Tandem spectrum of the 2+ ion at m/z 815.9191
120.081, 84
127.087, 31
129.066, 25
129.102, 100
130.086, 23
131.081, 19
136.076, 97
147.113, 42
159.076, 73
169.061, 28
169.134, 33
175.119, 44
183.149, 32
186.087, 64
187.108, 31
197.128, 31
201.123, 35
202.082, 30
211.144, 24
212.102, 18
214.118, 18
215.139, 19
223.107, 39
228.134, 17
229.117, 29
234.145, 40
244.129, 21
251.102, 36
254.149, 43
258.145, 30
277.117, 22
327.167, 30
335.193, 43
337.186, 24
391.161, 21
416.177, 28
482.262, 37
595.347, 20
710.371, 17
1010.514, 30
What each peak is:
mz,ion
120.081,imm(F)
129.102,y1-H2O+
130.086,y1-NH3+
131.081,a2+
136.076,imm(Y)
147.113,y1+
159.076,b2+
187.108,internal VS
201.123,internal IS
202.082,internal SN
214.118,internal NV
223.107,internal SY-CO
229.117,internal DL
234.145,y2+
244.129,internal GVS
251.102,internal SY
258.145,b3+
327.167,b4-H2O+
335.193,y3+
416.177,internal SNVD
482.262,y4+
595.347,y5+
710.371,y6+
1010.514,y9+
Assignment: TGVSYISNVDLFTSK
Probability: 0.99
Chemical formula: C73H115N17O25
Calculated monoisotopic mass: 1629.8250 Da
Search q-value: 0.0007
Neutral mass: 1629.824 Da
Termini: one end was not made by the enzyme

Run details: Proteins were digested with trypsin. The fragments were produced by HCD.